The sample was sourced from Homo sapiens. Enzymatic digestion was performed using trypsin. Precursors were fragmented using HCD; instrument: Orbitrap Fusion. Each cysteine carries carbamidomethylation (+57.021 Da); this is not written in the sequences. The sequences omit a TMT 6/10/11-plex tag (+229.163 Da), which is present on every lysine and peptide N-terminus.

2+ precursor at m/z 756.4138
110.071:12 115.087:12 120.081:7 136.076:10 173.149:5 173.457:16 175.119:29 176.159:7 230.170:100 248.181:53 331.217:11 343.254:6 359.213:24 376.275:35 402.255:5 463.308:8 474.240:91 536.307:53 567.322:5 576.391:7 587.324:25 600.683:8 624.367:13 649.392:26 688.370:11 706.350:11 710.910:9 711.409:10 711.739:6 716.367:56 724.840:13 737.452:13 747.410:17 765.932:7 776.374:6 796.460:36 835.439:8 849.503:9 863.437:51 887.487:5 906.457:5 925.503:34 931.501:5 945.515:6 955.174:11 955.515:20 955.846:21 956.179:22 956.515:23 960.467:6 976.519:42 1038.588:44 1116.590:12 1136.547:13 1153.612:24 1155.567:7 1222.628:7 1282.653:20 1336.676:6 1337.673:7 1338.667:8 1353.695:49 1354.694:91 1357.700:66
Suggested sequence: EDIEFICK
How sure: 99%
Calculated mass: 1510.8107 Da; Precursor mass error: +1.5 ppm; Matched intensity: 51%; Bonds covered: 7 of 7; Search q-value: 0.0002; Organism: Homo sapiens; Measured neutral mass: 1510.813 Da; Order not fixed by the main ion series: none
Fragment annotation: 120.081 is imm F, 230.170 is tag ion, 331.217 is a1, 359.213 is b1, 376.275 is y1, 474.240 is b2, 536.307 is y2, 587.324 is b3, 649.392 is y3, 688.370 is a4, 716.367 is b4, 747.410 is precursor-H2O++, 796.460 is y4, 835.439 is a5, 863.437 is b5, 925.503 is y5, 976.519 is b6, 1038.588 is y6, 1136.547 is b7, 1153.612 is y7